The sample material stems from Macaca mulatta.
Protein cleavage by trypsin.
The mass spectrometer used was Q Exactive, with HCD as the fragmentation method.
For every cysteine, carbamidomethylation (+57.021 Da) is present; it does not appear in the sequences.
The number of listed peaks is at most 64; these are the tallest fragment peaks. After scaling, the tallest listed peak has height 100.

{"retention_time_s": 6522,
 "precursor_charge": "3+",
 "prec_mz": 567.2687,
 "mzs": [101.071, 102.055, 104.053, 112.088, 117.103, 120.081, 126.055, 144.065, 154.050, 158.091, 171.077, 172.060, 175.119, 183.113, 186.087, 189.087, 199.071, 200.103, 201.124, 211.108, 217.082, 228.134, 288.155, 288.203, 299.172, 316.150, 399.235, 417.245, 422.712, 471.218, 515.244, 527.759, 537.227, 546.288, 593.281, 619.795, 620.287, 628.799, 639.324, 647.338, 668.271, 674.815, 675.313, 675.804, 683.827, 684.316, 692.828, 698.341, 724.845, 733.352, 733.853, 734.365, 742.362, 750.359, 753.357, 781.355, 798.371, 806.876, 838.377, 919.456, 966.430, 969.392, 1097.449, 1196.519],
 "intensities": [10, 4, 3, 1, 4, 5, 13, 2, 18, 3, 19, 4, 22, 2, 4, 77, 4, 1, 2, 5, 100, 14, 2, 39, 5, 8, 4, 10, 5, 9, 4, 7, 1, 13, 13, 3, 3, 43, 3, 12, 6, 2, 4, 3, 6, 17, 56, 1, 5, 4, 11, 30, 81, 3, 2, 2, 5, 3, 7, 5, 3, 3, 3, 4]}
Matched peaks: nothing assigned
Leading candidate: no reliable match
Measured neutral mass: 1698.784 Da